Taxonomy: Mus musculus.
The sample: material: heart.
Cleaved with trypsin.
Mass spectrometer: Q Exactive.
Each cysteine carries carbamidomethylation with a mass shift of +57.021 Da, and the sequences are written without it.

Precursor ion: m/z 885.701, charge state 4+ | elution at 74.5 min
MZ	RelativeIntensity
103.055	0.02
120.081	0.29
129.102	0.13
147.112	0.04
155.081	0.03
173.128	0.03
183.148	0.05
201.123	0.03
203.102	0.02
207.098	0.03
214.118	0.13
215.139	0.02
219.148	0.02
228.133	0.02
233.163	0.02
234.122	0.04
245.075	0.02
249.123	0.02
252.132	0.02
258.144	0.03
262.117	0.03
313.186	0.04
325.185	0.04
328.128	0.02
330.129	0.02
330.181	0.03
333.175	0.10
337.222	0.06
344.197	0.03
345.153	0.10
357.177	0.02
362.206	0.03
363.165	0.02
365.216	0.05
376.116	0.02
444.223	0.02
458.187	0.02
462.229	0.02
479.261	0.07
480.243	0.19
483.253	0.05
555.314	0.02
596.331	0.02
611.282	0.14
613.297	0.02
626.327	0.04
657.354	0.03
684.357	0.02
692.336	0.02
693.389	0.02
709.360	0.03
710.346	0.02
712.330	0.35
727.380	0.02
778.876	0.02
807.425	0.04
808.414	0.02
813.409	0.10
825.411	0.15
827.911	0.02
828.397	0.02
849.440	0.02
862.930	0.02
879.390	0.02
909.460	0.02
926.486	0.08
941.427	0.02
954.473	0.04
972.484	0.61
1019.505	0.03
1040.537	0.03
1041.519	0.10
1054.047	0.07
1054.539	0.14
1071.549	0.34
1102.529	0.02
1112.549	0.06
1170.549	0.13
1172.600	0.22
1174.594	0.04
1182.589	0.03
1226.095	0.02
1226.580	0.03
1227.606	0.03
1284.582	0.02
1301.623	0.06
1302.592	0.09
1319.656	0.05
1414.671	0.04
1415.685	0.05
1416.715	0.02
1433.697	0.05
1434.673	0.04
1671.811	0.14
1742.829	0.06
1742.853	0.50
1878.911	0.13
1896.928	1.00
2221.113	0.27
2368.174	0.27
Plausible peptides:
1. VNVKNEEIDEMIKEAPGPINFTVFLTMFGEK, 0.99
Elemental formula: C160H251N37O49S2 | Calculated monoisotopic mass: 3538.7728 Da | Cleavages seen: 24 of 30 | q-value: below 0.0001 | Source protein: Myosin regulatory light chain 2, ventricular/cardiac muscle isoform (Myl2, P51667) | Location: 59-89 | Neutral mass: 3538.775 Da | Order not fixed by the main ion series: V1-N2, K4-N5, K13-E14, P16-G17, P18-I19, G29-E30
Interpreted peaks: 1896.928 (b(17)) | 972.484 (y(8)) | 1742.853 (b(15)) | 712.330 (y(6)) | 1071.549 (y(9)) | 120.081 (imm F) | 2221.113 (b(20)) | 2368.174 (b(21)) | 1172.600 (y(10)) | 480.243 (y(4)) | 825.411 (y(7)) | 611.282 (y(5)) | 1054.539 (y(9)-NH3) | 1671.811 (b(14)) | 214.118 (b(2)) | 1878.911 (b(17)-H2O) | 129.102 (y(1)-H2O) | 1170.549 (b(10)) | 345.153 (NFT-H2O internal) | 1041.519 (b(9)) | 333.175 (y(3)) | 813.409 (b(7)) | 926.486 (b(8)) | 479.261 (PGPIN internal) | 1054.047 (b(19)^2+) | 1301.623 (b(11)) | 1319.656 (y(11)) | 1415.685 (y(12)-H2O) | 365.216 (PGPI internal) | 1433.697 (y(12)) | 626.327 (PGPINF internal) | 325.185 (PIN internal) | 1414.671 (b(12)) | 147.112 (y(1)) | 234.122 (NF-CO internal) | 954.473 (y(8)-H2O) | 313.186 (b(3)) | 173.128 (TV-CO internal) | 362.206 (FLT internal) | 262.117 (NF internal) | 201.123 (TV internal) | 344.197 (FLT-H2O internal) | 709.360 (y(19)^3+) | 258.144 (y(2)-H2O) | 155.081 (PG internal) | 909.460 (b(8)-NH3) | 1226.095 (b(22)-H2O^2+) | 1284.582 (b(11)-NH3) | 462.229 (y(4)-H2O) | 215.139 (LT internal) | 862.930 (b(15)-H2O^2+) | 555.314 (b(5)) | 1102.529 (b(20)-NH3^2+) | 827.911 (b(14)-NH3^2+) | 245.075 (DE internal) | 249.123 (FT internal) | 363.165 (NFT internal) | 684.357 (b(6)) | 252.132 (PGP internal) | 376.116 (DEM internal) | 228.133 (IN internal)